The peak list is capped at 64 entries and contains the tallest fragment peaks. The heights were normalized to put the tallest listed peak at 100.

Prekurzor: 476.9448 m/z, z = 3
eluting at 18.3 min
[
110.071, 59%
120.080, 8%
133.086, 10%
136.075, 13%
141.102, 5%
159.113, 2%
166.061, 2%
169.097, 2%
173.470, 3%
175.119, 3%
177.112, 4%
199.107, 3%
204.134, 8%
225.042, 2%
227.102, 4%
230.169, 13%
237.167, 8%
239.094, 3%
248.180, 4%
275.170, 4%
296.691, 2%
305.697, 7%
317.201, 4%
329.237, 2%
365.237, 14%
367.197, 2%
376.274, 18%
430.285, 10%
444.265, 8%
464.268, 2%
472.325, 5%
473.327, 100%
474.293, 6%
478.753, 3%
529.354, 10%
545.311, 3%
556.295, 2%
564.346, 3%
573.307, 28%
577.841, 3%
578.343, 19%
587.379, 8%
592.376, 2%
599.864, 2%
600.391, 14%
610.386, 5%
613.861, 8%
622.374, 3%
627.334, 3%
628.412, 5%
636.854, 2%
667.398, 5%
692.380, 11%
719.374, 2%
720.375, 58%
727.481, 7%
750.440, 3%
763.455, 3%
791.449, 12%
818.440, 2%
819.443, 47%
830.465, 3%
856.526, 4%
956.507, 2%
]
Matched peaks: 473.327 [y2] | 110.071 [immonium H] | 720.375 [b4] | 819.443 [b5] | 573.307 [b3] | 376.274 [y1] | 230.169 [intact tag] | 791.449 [a5] | 692.380 [a4] | 120.080 [immonium F] | 237.167 [y2 2+] | 444.265 [b2] | 305.697 [y3 2+] | 610.386 [y3] | 856.526 [y5] | 545.311 [a3] | 478.753 [b6 2+] | 956.507 [b6] | 329.237 [b1] | 592.376 [y3-H2O]
Putative peptide: [TMT6plex]-VDEFVHPK[TMT6plex]
Confidence: near certain
Elemental formula: C61[13C]8H107N13[15N]2O17 | Theoretical neutral mass: 1427.8178 Da | Error: -3.7 ppm | Bonds covered: 7 of 7 | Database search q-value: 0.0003 | Source protein: Argininosuccinate synthase (CTHT_0016030, G0S254) | Stretches of unproven order: none

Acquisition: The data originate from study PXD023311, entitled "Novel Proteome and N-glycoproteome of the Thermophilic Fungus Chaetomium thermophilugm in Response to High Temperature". In terms of species, the sample is from Thermochaetoides thermophila. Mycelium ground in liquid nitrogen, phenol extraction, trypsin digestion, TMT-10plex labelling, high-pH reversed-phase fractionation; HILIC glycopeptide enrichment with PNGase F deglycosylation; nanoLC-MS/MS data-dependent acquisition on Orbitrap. Recorded for this sample: strain: CGMCC 3.17990; material: mycelium; medium: CCM medium; time: 3 days growth; temperature: 30, 50 and 55 °C mixed in one TMT set; fraction: 17. Digested with trypsin. The peptide ions were fragmented by HCD; the mass spectrometer was Q Exactive Plus.